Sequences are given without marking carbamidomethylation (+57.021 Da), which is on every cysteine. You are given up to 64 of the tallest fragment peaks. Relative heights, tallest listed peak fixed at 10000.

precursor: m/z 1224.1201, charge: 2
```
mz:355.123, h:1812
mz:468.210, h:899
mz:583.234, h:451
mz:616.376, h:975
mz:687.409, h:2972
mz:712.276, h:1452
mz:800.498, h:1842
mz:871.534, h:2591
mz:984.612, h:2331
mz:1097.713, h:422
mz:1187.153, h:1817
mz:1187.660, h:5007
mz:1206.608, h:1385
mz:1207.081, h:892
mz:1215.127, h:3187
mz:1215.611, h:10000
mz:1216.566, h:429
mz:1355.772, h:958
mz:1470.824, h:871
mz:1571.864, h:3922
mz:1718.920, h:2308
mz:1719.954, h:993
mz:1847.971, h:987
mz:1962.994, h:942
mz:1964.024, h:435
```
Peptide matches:
* QENLDEFTDEEILALANNLKK (confidence 0.50)
* QENLDEFTDEEIIALANNLKK (confidence 0.50)
The I/L forms fit the peaks equally well.
Precursor neutral mass: 2446.226 Da
Matched peaks (first sequence): 355.123 = b_3-NH3, 468.210 = b_4-NH3, 583.234 = b_5-NH3, 616.376 = y_5, 687.409 = y_6, 712.276 = b_6-NH3, 800.498 = y_7, 871.534 = y_8, 984.612 = y_9, 1097.713 = y_10, 1215.127 = precursor-H2O 2+, 1215.611 = precursor-NH3 2+, 1355.772 = y_12, 1470.824 = y_13, 1571.864 = y_14, 1718.920 = y_15, 1847.971 = y_16, 1962.994 = y_17

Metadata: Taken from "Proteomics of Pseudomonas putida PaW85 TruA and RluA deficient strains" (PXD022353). The sample derives from Pseudomonas putida KT2440. Conditions of this sample: strain: PaW85 (KT2440 isogenic); material: whole cells; genotype: wild type; medium: M9 glucose + casamino acids; time: mid-log phase. Digestion: trypsin. Analysis was carried out on LTQ Orbitrap XL.